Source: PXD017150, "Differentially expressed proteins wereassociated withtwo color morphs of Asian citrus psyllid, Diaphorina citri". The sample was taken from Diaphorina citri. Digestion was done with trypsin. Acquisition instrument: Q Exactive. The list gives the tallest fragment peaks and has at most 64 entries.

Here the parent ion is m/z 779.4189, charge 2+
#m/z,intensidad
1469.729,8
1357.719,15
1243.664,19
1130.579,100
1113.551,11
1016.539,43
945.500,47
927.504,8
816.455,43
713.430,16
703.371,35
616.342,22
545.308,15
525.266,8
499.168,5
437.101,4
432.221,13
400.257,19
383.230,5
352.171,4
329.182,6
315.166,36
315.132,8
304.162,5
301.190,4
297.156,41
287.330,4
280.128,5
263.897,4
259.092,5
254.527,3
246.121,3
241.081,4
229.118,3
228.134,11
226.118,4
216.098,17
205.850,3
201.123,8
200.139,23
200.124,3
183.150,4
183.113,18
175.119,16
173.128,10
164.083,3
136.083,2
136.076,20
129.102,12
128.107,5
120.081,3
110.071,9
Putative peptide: VTNINAELSAIQER
Est. probability: 99%
Close rivals: -
PTMs: none
Monoisotopic mass: 1556.8158 Da
Precursor error: +4.8 ppm
Intensity explained: 77%
Cleavages seen: 12 of 13
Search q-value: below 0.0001
Protein: Uncharacterized protein LOC103508110 isoform X1 (LOC103508110, A0A3Q0IR07)
Organism: Diaphorina citri
Neutral mass: 1556.823 Da
Matched peaks:
175.119: y1 +R
304.162: y2 +E
432.221: y3 +Q
545.308: y4 +I
616.342: y5 +A
703.371: y6 +S
816.455: y7 +L
945.500: y8 +E
1016.539: y9 +A
1130.579: y10 +N
1243.664: y11 +I
1357.719: y12 +N
201.123: b2 +VT
315.166: b3 +N
1113.551: y10-NH3
183.113: b2-H2O
297.156: b3-H2O
525.266: b5-NH3
173.128: a2
200.139: int(NI-CO)
216.098: int(TN)
228.134: int(NI)
315.132: int(NAE)
329.182: int(TNI)